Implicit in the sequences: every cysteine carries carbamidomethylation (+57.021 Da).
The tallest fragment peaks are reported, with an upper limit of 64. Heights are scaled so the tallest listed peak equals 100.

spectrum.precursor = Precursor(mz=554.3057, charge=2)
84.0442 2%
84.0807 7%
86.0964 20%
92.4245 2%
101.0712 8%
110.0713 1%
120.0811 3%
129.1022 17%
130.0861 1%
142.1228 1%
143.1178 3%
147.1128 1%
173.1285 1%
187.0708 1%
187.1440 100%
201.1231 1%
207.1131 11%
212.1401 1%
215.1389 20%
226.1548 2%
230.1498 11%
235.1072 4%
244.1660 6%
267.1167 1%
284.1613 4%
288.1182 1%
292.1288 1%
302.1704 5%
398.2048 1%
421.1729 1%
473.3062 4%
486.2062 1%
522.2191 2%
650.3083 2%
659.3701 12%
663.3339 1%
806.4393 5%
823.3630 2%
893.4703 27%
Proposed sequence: TISFGETKPK
ID confidence: confident, 99%
Other contenders: -
PTMs: none
Chemical formula: C50H82N12O16
Intensity explained: 92%
Neutral mass: 1106.597 Da
Fragment annotation: a2+ (187.1440) | y8+ (893.4703) | immonium L/I (86.0964) | b2+ (215.1389) | y1-H2O+ (129.1022) | y6+ (659.3701) | internal TK (230.1498) | internal SF-CO (207.1131) | immonium K-NH3 (84.0807) | y2+ (244.1660) | y7+ (806.4393) | b3+ (302.1704) | internal SF (235.1072) | y4+ (473.3062) | b3-H2O+ (284.1613) | immonium F (120.0811) | immonium E-H2O (84.0442) | y2-H2O+ (226.1548) | internal GET (288.1182) | internal TK-H2O (212.1401) | internal SFG (292.1288) | y1-NH3+ (130.0861) | internal GE (187.0708) | internal IS (201.1231) | y1+ (147.1128) | internal SFGE (421.1729) | internal IS-CO (173.1285)

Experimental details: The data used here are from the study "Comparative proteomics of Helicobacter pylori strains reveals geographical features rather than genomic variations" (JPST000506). Sample conditions: organism: Helicobacter pylori. The enzyme used for digestion was trypsin.